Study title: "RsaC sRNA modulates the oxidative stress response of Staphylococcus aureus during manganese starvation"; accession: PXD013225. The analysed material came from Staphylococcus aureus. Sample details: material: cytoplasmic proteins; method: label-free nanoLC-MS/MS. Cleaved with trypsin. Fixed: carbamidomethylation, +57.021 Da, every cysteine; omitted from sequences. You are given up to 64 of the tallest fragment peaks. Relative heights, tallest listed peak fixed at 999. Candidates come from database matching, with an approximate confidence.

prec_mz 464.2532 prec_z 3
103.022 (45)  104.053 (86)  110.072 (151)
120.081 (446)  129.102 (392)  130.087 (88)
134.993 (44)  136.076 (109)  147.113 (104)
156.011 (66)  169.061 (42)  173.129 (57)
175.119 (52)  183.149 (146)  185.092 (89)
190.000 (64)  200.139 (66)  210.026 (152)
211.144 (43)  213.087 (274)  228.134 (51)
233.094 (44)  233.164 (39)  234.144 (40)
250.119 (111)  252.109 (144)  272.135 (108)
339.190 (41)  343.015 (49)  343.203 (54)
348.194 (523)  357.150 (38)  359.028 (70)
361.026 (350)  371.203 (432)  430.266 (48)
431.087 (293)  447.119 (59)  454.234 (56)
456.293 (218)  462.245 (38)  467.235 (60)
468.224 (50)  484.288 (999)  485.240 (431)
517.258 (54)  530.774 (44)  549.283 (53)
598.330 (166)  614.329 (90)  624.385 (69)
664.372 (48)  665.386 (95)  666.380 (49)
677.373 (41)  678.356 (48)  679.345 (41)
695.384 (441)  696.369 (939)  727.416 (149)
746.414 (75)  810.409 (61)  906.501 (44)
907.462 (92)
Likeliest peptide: RDVLPDPIHNSK (prob. 0.99)
Chemical formula: C60H99N19O19; Matched intensity: 57%; Bond coverage: 9 of 11; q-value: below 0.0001; Taxon: Staphylococcus aureus
Peak assignments:
immonium H 110.072
y1-18 129.102
y1-17 130.087
y1 147.113
int(LP-28) 183.149
int(PD-28) 185.092
int(LP) 211.144
int(PD) 213.087
y2 234.144
int(HN) 252.109
b2 272.135
y6-18^2+ 339.190
b3 371.203
y8^2+ 454.234
a4 456.293
int(PIHN) 462.245
y4-18 467.235
y4-17 468.224
b4 484.288
y5 598.330
y6-18 677.373
b6-18 678.356
b6-17 679.345
y6 695.384
b6 696.369
y7 810.409
b8 906.501
y8 907.462